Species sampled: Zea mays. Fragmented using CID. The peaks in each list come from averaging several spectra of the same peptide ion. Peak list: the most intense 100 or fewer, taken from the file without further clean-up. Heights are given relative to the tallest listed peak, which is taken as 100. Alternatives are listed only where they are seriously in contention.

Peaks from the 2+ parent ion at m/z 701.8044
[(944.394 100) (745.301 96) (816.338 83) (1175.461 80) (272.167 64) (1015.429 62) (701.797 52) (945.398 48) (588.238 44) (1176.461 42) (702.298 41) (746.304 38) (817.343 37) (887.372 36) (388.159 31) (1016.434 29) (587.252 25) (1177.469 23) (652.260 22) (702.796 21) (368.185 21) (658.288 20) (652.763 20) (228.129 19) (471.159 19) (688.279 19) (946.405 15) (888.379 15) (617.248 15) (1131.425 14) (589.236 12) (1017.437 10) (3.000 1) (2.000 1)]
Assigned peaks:
272.167,y2
617.248,y5
688.279,y6
745.301,y7
816.338,y8
887.372,y9
944.394,y10
1015.429,y11
1175.461,y12
588.238,y12^2
652.260,y13^2
228.129,b2
388.159,b3
587.252,b6
658.288,b7
1131.425,b12
701.797,precursor^2
652.763,y13^2+i
702.298,precursor^2+i
702.796,precursor^2+2i
746.304,y7+i
817.343,y8+i
888.379,y9+i
945.398,y10+i
946.405,y10+2i
1016.434,y11+i
1017.437,y11+2i
1176.461,y12+i
1177.469,y12+2i
Ranking:
1. VQC[Carbamidomethyl]AGAAGADDDPR - 0.99
Modified residues: carbamidomethylation on C3
Chemical formula: C54H87N19O23S
Calculated monoisotopic mass: 1401.5943 Da
Cleavages seen: 10 of 13
Order not shown by the fragments: P13-R14